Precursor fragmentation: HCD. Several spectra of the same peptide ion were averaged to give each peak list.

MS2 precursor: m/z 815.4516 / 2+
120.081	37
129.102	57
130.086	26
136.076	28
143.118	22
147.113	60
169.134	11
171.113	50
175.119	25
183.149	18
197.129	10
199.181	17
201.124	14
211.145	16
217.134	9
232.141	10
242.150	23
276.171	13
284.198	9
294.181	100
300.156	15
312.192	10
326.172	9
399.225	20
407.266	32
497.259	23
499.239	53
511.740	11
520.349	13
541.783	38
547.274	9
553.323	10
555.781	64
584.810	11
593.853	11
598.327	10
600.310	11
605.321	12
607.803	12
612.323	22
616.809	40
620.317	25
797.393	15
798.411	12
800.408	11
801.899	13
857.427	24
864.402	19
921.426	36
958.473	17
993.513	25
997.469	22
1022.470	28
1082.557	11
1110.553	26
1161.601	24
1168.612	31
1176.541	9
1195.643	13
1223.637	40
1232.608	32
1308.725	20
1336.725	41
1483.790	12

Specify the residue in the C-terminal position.
K, lysine.

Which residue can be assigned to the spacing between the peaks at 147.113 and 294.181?
Spacing 147.068 -> phenylalanine (F), residue mass 147.068.

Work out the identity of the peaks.
120.081: imm. F | 129.102: y1-H2O+ | 130.086: y1-NH3+ | 147.113: y1+ | 242.150: b2+ | 276.171: y2-H2O+ | 294.181: y2+ | 407.266: y3+ | 499.239: b9++ | 520.349: y4+ | 555.781: b10++ | 593.853: y10++ | 600.310: b5+ | 612.323: b11++ | 997.469: b9+ | 1082.557: a10+ | 1110.553: b10+ | 1195.643: a11+ | 1223.637: b11+ | 1308.725: a12+ | 1336.725: b12+ | 1483.790: b13+

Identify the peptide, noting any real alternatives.
IQSDRPGENILLFK
Confidence in the match: secure, 99%

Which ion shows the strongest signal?
The peak at m/z 294.181 is the ion y2+, which here means the last 2 residues (FK), charge 1+.

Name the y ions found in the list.
y1, y2, y3, y4 and y10.

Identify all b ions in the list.
b2, b5, b9, b10, b11, b12 and b13.